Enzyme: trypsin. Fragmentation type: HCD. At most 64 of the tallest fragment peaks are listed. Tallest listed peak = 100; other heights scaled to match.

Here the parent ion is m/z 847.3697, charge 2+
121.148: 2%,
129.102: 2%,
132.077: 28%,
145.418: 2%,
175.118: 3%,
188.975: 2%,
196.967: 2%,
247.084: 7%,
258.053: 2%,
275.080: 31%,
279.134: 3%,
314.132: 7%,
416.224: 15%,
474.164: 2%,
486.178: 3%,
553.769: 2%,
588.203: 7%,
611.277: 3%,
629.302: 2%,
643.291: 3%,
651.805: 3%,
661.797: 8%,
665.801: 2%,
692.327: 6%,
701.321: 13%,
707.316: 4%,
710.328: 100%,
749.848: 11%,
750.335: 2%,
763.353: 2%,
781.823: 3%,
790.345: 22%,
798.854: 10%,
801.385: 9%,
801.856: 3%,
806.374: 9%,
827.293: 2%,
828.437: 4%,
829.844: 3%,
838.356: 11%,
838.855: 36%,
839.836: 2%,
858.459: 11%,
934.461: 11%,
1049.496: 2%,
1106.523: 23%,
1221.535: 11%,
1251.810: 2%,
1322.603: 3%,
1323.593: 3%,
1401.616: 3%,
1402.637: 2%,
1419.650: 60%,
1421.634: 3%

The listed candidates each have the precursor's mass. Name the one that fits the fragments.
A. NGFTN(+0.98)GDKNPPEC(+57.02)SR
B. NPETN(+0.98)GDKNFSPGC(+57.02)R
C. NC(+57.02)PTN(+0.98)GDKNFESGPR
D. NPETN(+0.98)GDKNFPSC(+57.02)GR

Answer: C

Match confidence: secure, 99%
Interpreted peaks: 710.33 [y13++] | 1419.65 [y13] | 838.86 [prec-NH3++] | 275.08 [b2] | 1106.52 [y10] | 790.35 [y14++] | 416.22 [y4] | 701.32 [y13-H2O++] | 838.36 [prec-H2O++] | 934.46 [y8] | 1221.54 [y11] | 806.37 [y7] | 661.80 [y12++] | 247.08 [a2] | 314.13 [internal-PTN(+0.98)] | 588.20 [b5] | 692.33 [y6] | 175.12 [y1] | 486.18 [internal-PTN(+0.98)GD] | 781.82 [y14-NH3++] | 1401.62 [y13-H2O] | 1322.60 [y12] | 611.28 [y11++] | 1402.64 [y13-NH3] | 1049.50 [y9] | 258.05 [b2-NH3] | 474.16 [internal-C(+57.02)PTN(+0.98)] | 553.77 [y10++]